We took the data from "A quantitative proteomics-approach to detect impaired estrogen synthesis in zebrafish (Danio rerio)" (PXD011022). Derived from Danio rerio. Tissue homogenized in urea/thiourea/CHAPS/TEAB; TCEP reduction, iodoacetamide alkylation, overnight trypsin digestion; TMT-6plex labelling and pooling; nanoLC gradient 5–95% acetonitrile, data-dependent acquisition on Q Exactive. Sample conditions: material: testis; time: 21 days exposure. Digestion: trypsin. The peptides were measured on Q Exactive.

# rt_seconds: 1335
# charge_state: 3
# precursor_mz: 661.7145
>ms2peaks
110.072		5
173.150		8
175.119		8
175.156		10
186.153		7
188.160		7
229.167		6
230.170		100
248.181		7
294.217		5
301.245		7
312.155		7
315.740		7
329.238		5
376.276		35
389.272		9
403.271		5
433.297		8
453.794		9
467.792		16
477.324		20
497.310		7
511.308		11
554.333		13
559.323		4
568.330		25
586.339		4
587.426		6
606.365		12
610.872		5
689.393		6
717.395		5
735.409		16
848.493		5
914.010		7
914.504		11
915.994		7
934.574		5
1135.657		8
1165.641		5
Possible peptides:
1. [TMT6plex]-K[TMT6plex]AFESNIEETK[TMT6plex] (0.99)
Mods: a TMT 6/10/11-plex tag on the N-terminus, a TMT 6/10/11-plex tag on K1 and a TMT 6/10/11-plex tag on K11
Formula: C80[13C]12H150N17[15N]3O27
Matched intensity: 63%
Backbone bonds with an ion: 9 of 10
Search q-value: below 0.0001
Source protein: Apolipoprotein A-Ia (apoa1a, O42363)
Position in protein: 170-180
Taxon: Danio rerio
Precursor neutral mass: 1982.122 Da
Residues the ladder does not order: A2-F3
Annotated peaks: 230.170: tag ion, 294.217: b1(2+), 376.276: y1, 403.271: b3(2+), 467.792: b4(2+), 477.324: y2, 511.308: b5(2+), 559.323: b6-H2O(2+), 568.330: b6(2+), 587.426: b1, 606.365: y3, 689.393: b8(2+), 717.395: y4-H2O, 735.409: y4, 848.493: y5, 934.574: b4, 1135.657: b6